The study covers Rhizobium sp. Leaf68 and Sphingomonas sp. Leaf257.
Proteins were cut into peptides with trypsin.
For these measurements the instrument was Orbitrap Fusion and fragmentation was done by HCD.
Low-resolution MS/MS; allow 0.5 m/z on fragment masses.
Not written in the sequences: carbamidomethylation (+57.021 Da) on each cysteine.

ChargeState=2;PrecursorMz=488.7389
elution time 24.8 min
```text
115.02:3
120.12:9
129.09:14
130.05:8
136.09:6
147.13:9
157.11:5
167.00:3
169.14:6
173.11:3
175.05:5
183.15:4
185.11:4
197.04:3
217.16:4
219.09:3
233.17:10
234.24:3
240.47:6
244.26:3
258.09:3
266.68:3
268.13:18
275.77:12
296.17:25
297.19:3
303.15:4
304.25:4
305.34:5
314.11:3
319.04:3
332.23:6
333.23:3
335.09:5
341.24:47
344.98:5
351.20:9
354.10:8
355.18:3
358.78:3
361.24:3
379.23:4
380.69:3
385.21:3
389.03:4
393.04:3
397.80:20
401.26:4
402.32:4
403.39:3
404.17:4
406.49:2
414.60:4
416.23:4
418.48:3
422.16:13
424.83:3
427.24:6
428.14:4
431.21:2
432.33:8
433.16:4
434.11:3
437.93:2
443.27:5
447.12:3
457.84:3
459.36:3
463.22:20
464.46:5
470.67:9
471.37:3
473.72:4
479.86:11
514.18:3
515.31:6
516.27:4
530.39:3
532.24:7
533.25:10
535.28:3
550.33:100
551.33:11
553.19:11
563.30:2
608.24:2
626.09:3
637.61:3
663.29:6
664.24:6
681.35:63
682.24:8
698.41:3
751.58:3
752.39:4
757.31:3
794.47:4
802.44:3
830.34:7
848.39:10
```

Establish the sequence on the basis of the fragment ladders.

For precursor m/z 488.7389 and charge 2+: neutral mass 975.463 Da.

y ions in order from the C-terminus, measured from water plus a proton (19.018):
y1 147.13: +128.11 = K/Q
y2 303.15: +156.02 = R
y3 463.22: +160.07 = C(+57.02)
y4 550.33: +87.11 = S
y5 681.35: +131.02 = M
y6 794.47: +113.12 = L/I
Remainder from the last y ion to MH+: 182.00 = residues not identified by this step

b ladder as read from the N-terminus, with a proton (1.007) as the base:
b ion 183.15: +182.14 = residues not identified by this step
b ion 296.17: +113.02 = L/I
b ion 427.24: +131.07 = M
b ion 514.18: +86.94 = S
b ion 830.34: +316.16 = perhaps C(+57.02) + R (order unknown)
Last b ion to whole peptide (MH+, less water): 128.12 = K/Q

These steps get as far as {182.14}LMSCR(K/Q), leaving the gaps open. I and L are not distinguished.

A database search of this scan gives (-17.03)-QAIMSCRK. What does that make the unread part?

- (-17.03)-QA: calculated 182.069, observed 182.14
The peptide's calculated mass is 975.463 Da.

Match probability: 99%
Interpreted peaks: 147.13 (y1), 303.15 (y2), 463.22 (y3), 550.33 (y4), 275.77 (y4 2+), 681.35 (y5), 341.24 (y5 2+), 794.47 (y6), 397.80 (y6 2+), 183.15 (b2), 296.17 (b3), 427.24 (b4), 514.18 (b5), 830.34 (b7), 129.09 (y1-H2O), 532.24 (y4-H2O), 533.25 (y4-NH3), 663.29 (y5-H2O), 848.39 (y7-NH3), 268.13 (a3), 479.86 (prec-H2O 2+), 551.33 (y4 M+1), 682.24 (y5 M+1)